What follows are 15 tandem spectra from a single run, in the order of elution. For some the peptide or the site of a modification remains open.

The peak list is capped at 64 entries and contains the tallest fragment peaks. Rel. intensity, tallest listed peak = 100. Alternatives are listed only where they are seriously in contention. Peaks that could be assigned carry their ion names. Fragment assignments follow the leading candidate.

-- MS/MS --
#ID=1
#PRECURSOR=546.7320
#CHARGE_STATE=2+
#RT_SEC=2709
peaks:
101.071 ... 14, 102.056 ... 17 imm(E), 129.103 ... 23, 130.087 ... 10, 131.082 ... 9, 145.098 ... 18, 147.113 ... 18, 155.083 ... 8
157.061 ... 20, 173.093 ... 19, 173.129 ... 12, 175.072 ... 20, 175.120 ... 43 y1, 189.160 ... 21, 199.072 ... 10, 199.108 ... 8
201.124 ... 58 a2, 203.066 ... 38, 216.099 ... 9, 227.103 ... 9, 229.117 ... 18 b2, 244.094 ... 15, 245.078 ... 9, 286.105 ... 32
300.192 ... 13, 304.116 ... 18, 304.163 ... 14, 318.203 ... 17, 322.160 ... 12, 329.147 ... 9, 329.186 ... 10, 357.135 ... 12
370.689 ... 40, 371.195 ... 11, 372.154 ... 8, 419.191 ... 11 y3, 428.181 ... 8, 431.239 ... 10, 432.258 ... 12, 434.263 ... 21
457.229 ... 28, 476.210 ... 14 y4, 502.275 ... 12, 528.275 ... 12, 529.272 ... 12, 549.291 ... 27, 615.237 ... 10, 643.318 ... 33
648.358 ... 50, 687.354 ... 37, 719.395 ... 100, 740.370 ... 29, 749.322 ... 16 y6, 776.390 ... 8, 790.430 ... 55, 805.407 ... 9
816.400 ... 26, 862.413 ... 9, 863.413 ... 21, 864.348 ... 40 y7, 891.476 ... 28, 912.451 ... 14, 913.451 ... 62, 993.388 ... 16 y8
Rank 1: VEN[+0.9840]SWGEDR
Confidence: 90%
Other possibilities: none in contention
Modifications: deamidation on N3; Calculated mass: 1091.4520 Da; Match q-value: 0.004; Precursor neutral mass: 1091.449 Da; Order not shown by the fragments: S4-W5, E7-D8

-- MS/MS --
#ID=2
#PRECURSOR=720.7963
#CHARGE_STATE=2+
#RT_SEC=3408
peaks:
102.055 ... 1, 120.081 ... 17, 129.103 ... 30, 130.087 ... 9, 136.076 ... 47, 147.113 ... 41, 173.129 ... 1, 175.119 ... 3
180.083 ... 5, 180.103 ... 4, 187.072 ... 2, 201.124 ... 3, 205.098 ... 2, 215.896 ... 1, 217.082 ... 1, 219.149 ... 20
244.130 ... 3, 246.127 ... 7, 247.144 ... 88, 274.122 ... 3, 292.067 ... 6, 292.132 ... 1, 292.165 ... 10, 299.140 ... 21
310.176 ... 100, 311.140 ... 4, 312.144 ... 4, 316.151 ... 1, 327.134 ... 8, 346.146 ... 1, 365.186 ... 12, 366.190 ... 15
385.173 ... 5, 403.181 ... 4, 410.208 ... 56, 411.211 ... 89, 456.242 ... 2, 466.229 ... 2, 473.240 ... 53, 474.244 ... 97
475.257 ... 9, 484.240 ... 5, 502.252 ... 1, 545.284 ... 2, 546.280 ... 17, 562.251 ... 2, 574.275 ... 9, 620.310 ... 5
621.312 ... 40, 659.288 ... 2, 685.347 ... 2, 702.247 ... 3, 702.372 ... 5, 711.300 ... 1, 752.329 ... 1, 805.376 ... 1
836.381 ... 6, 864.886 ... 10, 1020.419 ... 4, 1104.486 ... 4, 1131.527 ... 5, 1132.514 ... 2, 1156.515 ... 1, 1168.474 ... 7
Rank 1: none found
Precursor neutral mass: 1439.578 Da

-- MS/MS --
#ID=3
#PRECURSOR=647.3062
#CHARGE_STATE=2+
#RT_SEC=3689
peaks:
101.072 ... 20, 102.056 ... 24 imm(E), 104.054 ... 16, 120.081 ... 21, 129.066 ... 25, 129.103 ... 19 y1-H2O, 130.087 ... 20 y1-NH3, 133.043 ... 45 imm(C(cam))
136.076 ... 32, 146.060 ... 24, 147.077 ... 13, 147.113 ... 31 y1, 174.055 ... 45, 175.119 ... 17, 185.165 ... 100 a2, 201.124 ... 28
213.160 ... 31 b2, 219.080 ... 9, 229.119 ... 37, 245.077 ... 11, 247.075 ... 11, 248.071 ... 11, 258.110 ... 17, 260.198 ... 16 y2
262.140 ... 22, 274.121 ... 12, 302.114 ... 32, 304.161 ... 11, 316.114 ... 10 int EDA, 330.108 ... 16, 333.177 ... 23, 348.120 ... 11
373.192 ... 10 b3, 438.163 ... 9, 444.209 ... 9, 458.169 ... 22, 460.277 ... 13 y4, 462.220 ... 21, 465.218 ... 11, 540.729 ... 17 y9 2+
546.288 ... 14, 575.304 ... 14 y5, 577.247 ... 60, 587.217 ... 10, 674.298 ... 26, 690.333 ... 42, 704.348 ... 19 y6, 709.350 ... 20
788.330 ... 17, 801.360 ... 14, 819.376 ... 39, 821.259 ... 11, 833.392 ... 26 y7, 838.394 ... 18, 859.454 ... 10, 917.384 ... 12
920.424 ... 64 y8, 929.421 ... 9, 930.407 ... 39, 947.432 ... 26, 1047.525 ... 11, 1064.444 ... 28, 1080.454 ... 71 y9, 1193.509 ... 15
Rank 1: VLC[+57.0215]SEEDAELK at M+1
Confidence: 99%
Other possibilities: none in contention
Modifications: carbamidomethylation on C3; Calculated mass: 1291.5966 Da; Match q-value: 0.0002; Species: Gallus gallus; Precursor neutral mass: 1292.598 Da (M+1 peak); Order not shown by the fragments: V1-L2, A8-E9

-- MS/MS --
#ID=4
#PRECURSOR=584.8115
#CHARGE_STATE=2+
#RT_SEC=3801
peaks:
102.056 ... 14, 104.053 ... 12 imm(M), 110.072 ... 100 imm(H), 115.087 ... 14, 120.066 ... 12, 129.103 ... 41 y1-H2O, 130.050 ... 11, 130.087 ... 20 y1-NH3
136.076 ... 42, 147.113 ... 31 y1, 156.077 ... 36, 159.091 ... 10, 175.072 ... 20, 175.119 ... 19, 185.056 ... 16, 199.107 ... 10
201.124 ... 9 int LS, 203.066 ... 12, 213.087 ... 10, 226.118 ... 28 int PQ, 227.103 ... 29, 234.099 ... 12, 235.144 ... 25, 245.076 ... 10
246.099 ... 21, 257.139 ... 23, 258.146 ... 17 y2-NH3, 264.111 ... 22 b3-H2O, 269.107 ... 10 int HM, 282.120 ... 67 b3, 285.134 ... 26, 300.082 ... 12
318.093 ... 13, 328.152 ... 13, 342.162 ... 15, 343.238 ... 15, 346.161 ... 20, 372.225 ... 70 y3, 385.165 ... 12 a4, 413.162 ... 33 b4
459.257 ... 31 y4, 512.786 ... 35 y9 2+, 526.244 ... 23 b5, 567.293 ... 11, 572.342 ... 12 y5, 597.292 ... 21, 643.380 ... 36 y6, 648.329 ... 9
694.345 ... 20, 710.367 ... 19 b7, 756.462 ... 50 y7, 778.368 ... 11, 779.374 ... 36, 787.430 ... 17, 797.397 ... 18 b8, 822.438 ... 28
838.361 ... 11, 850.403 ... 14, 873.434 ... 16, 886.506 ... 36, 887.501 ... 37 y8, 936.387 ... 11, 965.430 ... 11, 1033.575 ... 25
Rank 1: GSHMLALSPQK
Confidence: 99%
Other possibilities: none in contention
Modifications: none; Calculated mass: 1167.6070 Da; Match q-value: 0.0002; Species: Gallus gallus; Precursor neutral mass: 1167.608 Da; Order not shown by the fragments: G1-S2, P9-Q10

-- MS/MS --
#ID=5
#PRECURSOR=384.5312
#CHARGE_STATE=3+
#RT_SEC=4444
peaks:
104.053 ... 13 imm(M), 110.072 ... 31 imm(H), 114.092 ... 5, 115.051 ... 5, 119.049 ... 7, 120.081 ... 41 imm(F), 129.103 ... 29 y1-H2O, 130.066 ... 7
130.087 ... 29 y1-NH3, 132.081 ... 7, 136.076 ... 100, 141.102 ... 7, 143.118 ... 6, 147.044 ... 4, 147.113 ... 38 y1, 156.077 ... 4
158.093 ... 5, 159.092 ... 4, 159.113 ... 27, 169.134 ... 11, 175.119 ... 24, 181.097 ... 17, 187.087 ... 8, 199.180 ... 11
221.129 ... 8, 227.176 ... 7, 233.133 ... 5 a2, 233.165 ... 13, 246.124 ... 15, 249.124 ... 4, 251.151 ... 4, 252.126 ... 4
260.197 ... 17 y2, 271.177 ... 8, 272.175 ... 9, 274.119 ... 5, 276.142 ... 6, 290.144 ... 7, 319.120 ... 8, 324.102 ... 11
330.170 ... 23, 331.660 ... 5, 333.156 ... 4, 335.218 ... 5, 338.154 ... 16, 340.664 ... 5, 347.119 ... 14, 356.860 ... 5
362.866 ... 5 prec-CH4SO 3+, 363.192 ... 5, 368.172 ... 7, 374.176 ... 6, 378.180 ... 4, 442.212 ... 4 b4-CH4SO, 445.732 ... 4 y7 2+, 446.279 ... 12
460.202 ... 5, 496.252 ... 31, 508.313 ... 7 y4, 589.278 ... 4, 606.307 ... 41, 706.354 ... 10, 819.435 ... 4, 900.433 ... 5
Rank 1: M[+15.9949]LMNHTFIK at M+1
Confidence: 55%
Other possibilities: MLM[+15.9949]NHTFIK at M+1, 10%; something else, 35%
Precursor neutral mass: 1150.572 Da (M+1 peak)

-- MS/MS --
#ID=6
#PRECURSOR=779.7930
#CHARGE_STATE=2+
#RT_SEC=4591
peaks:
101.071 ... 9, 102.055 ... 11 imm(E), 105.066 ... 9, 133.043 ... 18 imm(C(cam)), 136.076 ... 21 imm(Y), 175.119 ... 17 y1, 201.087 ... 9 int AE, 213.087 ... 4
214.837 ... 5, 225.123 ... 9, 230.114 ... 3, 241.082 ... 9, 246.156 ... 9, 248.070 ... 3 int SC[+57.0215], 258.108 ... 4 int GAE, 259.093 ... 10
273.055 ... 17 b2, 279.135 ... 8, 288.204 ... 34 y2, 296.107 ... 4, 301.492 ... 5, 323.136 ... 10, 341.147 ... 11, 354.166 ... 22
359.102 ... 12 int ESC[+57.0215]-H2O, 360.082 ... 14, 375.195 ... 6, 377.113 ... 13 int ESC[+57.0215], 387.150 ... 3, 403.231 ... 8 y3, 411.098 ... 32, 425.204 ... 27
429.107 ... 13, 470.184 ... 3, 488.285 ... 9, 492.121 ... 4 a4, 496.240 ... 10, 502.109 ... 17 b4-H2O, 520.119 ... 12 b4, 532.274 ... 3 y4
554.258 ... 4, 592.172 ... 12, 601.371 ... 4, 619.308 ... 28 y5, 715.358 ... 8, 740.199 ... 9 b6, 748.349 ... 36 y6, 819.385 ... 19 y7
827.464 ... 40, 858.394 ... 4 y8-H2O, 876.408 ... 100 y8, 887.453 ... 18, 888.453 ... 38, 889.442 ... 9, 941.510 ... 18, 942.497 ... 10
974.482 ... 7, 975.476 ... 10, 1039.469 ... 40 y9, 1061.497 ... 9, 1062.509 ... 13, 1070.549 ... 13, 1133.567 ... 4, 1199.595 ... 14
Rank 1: C[+39.9949]ESC[+57.0215]YGAESEDIR
Confidence: 75%
Other possibilities: something else, 25%
Precursor neutral mass: 1557.571 Da

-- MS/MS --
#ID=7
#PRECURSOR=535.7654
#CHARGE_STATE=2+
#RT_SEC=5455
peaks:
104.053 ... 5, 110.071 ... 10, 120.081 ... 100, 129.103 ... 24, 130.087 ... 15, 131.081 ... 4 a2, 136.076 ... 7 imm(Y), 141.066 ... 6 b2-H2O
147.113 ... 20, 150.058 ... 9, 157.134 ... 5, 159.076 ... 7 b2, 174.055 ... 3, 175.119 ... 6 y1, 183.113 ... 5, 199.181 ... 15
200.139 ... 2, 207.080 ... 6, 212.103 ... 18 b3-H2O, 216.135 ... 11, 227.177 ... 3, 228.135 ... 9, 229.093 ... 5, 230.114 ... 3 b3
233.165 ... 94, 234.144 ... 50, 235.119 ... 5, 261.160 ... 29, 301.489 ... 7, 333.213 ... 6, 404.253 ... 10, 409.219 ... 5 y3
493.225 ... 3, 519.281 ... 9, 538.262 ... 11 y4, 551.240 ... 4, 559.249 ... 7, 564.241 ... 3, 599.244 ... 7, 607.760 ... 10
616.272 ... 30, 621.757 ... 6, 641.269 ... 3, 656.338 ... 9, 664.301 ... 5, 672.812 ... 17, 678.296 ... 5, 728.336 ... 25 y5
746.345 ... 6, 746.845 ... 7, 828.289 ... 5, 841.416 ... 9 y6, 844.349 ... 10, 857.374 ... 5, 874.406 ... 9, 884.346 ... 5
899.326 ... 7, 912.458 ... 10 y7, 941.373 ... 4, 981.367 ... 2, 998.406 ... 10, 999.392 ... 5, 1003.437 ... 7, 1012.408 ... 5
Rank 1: GTALW[+3.9949]EAYR
Confidence: 40%
Other possibilities: something else, 60%
Precursor neutral mass: 1069.516 Da

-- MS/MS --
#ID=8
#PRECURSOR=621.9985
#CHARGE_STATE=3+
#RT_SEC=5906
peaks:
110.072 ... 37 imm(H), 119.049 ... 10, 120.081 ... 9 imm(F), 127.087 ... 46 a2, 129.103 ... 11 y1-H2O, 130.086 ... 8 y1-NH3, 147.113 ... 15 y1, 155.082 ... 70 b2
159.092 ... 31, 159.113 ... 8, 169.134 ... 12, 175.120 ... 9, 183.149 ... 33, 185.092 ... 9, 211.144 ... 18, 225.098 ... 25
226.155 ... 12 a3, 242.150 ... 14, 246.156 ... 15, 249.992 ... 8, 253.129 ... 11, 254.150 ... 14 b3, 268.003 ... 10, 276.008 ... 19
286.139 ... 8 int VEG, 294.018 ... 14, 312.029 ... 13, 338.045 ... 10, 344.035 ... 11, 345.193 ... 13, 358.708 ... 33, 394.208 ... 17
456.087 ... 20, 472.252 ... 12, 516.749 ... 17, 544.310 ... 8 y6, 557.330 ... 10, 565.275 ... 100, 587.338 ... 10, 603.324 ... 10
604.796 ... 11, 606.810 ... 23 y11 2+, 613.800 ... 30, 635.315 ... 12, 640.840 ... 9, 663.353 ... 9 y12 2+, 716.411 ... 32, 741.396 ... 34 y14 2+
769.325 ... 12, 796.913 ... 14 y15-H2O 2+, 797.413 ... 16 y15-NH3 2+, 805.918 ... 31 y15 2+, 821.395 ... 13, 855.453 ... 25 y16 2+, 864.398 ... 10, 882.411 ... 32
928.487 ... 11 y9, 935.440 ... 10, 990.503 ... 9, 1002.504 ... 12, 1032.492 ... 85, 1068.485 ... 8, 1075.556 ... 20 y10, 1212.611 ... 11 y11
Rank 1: GPVEGVIHFQQQGSGPVK
Confidence: 90%
Other possibilities: none in contention
Modifications: none; Calculated mass: 1862.9639 Da; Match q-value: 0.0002; Species: Gallus gallus; Precursor neutral mass: 1862.974 Da; Order not shown by the fragments: G1-P2, G5-V6, G13-V17

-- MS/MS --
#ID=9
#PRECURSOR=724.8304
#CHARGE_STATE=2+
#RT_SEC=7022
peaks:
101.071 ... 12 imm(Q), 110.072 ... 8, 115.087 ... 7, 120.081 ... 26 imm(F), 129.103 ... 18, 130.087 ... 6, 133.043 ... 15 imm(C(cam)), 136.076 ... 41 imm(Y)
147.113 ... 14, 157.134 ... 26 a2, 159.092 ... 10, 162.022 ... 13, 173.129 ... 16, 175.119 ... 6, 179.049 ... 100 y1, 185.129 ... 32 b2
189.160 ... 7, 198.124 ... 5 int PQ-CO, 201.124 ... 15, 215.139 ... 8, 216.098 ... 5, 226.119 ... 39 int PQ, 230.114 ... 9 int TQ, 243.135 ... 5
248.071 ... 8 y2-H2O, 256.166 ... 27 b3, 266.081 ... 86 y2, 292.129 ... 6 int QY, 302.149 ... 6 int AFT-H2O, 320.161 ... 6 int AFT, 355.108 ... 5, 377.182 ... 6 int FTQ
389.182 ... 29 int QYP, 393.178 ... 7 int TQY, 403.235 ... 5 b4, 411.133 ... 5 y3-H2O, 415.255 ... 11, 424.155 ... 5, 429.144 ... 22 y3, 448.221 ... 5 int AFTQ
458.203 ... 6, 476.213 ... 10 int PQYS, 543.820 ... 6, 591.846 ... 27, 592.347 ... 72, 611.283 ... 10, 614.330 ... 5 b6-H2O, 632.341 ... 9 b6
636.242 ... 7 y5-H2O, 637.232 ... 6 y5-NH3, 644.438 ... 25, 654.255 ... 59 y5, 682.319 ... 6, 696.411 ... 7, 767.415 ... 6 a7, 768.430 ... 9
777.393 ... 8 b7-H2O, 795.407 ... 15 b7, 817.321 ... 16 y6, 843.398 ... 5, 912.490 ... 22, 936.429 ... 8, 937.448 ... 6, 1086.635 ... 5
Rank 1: AIAFTQYPQYSC[+57.0215]
Confidence: 99%
Other possibilities: none in contention
Modifications: carbamidomethylation on C12; Calculated mass: 1447.6442 Da; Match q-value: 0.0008; Precursor neutral mass: 1447.646 Da; Order not shown by the fragments: A1-I2, T5-Q6, P8-Q9

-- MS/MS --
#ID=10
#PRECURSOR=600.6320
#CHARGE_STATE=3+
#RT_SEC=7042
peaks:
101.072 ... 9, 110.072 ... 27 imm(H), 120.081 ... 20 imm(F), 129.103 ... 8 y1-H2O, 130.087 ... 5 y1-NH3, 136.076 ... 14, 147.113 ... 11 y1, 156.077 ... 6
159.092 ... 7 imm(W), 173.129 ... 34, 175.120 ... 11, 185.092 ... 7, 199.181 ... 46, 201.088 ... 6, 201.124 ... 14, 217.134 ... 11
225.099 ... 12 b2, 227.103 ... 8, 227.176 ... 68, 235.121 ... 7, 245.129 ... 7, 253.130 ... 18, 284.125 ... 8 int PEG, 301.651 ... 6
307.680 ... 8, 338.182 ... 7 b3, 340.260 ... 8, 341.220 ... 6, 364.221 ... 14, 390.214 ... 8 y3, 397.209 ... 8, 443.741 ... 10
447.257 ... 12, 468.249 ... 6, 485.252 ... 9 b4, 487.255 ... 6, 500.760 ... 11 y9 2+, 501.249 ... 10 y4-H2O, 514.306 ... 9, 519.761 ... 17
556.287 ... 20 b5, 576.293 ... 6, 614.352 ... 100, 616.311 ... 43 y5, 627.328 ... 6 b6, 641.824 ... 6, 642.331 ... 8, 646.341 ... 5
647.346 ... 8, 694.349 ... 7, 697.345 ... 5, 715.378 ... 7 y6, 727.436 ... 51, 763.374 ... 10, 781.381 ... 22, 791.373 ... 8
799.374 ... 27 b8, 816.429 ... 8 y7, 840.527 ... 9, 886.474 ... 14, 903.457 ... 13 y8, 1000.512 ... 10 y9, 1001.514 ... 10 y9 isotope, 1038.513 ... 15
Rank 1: HSLFAAGDPSTVPEGWK at M+1
Confidence: 99%
Other possibilities: none in contention
Modifications: none; Calculated mass: 1797.8686 Da; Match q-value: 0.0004; Species: Gallus gallus; Precursor neutral mass: 1798.874 Da (M+1 peak); Order not shown by the fragments: H1-S2, G7-D8, P13-E14, G15-W16

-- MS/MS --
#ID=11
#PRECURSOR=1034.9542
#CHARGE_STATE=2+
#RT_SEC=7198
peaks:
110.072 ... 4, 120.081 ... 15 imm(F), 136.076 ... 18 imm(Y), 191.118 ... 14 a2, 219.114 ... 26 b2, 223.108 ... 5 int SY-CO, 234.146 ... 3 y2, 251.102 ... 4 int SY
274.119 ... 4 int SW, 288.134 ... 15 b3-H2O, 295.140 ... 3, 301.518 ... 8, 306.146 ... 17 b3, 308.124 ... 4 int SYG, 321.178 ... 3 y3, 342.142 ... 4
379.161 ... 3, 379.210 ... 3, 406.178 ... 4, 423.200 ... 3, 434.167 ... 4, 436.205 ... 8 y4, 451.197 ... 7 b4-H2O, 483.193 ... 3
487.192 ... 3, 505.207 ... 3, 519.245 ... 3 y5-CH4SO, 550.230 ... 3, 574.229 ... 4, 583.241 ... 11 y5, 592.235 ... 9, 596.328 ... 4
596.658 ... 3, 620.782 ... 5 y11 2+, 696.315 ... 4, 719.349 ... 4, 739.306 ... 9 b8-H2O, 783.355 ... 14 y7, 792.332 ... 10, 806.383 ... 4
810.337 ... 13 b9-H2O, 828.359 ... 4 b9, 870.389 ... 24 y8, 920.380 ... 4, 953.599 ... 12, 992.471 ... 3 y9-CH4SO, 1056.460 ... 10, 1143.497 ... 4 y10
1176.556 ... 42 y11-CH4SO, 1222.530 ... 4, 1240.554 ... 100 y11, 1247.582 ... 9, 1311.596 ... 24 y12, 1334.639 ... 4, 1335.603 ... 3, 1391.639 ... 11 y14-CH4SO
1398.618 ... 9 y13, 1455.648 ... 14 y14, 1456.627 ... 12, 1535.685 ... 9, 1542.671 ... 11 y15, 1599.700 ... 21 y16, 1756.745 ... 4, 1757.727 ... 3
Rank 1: AFSYGSGSAPSWSSLM[+15.9949]DSSK at M+1
Confidence: 99%
Other possibilities: none in contention
Modifications: oxidation on M16; Calculated mass: 2066.8891 Da; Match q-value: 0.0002; Species: Gallus gallus; Precursor neutral mass: 2067.894 Da (M+1 peak); Order not shown by the fragments: A1-F2, S11-W12, S14-L15, S19-K20

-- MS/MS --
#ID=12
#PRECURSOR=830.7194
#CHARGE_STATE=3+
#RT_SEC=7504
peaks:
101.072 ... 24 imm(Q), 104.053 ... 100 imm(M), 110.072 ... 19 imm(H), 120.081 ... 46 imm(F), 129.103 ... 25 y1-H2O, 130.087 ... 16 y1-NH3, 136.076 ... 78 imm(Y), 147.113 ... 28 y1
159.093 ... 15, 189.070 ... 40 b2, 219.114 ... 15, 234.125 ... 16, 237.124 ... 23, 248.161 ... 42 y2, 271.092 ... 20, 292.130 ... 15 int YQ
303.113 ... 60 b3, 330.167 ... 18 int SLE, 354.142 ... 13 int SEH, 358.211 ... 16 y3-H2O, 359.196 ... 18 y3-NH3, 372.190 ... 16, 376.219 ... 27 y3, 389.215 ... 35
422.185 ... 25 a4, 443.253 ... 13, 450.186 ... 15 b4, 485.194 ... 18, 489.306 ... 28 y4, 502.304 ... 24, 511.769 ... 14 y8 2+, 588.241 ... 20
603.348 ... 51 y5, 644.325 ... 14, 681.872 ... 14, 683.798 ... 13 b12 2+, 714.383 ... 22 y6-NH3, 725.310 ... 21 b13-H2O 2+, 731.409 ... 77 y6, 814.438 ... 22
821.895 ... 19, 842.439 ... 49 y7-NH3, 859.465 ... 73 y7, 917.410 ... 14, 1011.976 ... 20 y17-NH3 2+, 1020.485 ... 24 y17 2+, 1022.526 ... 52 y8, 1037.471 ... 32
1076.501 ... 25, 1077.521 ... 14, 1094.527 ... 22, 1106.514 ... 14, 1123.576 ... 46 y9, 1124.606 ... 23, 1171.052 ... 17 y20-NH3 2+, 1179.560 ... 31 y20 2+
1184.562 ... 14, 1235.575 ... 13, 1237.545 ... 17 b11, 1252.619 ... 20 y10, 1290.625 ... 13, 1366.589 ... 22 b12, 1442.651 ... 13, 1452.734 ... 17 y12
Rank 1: MGNFSSEHFSLETYQQNLQTK at M+1
Confidence: 99%
Other possibilities: none in contention
Modifications: none; Calculated mass: 2488.1329 Da; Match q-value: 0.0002; Species: Gallus gallus; Precursor neutral mass: 2489.136 Da (M+1 peak); Order not shown by the fragments: S5-F9, S10-L11

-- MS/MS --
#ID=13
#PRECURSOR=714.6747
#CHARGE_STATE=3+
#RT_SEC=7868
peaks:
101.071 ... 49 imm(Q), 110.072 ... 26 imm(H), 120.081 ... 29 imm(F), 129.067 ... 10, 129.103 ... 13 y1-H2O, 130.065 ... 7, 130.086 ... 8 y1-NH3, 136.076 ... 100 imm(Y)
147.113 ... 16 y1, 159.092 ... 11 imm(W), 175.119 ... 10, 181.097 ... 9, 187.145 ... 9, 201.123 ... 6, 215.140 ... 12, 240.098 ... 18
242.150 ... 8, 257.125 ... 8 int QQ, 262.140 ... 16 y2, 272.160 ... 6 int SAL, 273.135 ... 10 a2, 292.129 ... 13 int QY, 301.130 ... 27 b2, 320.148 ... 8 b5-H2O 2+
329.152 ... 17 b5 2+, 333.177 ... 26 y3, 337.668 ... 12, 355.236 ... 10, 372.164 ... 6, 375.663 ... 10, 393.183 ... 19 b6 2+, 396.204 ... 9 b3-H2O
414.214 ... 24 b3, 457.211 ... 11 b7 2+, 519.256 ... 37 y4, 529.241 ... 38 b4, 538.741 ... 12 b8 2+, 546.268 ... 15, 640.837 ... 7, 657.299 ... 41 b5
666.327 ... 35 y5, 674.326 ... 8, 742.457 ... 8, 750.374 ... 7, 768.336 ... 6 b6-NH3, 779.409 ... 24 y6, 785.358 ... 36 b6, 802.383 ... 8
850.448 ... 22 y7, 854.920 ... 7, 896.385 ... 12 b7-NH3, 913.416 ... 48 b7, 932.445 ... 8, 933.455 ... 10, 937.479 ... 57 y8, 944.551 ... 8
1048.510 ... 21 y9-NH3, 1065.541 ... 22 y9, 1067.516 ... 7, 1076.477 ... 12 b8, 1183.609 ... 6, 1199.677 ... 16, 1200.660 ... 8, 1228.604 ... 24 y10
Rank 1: HYIDQQQYQSALFWADK at M+1
Confidence: 99%
Other possibilities: none in contention
Modifications: none; Calculated mass: 2140.0014 Da; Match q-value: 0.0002; Precursor neutral mass: 2141.002 Da (M+1 peak); Order not shown by the fragments: H1-Y2

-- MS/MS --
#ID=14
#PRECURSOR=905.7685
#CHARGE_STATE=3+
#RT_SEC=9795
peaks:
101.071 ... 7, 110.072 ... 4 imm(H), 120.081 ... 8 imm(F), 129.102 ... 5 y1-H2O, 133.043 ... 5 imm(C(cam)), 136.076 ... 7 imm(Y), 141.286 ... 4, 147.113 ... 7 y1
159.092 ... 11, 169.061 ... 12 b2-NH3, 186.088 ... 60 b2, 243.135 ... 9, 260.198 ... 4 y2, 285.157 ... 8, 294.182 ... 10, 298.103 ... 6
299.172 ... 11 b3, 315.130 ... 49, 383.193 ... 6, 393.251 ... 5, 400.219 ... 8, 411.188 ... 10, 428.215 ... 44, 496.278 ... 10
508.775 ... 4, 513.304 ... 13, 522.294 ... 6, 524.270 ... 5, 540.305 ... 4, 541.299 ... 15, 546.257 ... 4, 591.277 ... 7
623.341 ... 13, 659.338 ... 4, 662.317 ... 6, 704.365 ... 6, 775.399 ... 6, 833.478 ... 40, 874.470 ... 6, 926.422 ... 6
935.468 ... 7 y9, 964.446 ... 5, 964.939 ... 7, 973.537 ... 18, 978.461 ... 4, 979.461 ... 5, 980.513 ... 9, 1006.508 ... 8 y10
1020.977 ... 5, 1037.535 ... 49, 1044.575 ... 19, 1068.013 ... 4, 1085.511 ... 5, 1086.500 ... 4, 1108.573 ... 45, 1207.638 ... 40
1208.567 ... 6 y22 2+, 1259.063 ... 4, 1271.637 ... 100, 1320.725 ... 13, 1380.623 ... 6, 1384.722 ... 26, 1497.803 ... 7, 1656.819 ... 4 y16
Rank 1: ANIC[+57.0215]SLDFHPYGSFVASGSLDTDIK at M+1
Confidence: 75%
Other possibilities: something else, 25%
Precursor neutral mass: 2714.284 Da (M+1 peak)

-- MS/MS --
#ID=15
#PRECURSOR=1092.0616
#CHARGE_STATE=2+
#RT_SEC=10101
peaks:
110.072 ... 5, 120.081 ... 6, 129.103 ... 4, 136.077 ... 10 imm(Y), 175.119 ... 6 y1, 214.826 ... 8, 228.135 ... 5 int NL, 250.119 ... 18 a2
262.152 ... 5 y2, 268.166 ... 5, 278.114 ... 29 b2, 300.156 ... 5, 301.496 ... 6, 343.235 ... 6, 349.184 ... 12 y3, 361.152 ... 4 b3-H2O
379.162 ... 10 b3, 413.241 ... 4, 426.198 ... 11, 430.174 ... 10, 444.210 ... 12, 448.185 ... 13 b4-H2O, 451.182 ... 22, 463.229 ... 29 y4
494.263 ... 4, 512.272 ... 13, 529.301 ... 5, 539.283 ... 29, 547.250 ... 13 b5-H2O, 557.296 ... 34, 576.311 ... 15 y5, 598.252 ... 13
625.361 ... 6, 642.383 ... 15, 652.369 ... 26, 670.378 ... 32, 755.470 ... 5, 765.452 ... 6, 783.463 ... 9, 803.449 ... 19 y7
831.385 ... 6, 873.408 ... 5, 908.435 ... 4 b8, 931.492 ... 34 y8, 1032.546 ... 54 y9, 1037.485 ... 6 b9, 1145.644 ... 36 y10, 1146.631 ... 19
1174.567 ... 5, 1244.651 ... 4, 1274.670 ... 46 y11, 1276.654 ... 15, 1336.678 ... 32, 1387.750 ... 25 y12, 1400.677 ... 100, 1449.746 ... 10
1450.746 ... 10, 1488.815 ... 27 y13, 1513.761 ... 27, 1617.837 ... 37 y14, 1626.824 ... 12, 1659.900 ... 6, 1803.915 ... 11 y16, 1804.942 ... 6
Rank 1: NYTSVETLEITQNLINSSR at M+1
Confidence: 90%
Other possibilities: none in contention
Modifications: none; Calculated mass: 2181.0913 Da; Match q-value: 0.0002; Species: Gallus gallus; Precursor neutral mass: 2182.109 Da (M+1 peak); Order not shown by the fragments: N1-Y2, S4-V5, N13-L14

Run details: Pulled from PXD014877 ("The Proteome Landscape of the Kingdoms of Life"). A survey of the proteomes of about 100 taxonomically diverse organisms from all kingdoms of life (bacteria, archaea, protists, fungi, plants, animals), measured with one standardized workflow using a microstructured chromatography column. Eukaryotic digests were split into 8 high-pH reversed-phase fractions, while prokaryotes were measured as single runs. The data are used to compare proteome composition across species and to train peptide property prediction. Sample conditions: organism: Gallus gallus; fraction: high-pH fraction 7. Proteolysis: trypsin. Spectra were acquired by HCD fragmentation; the instrument was Q Exactive.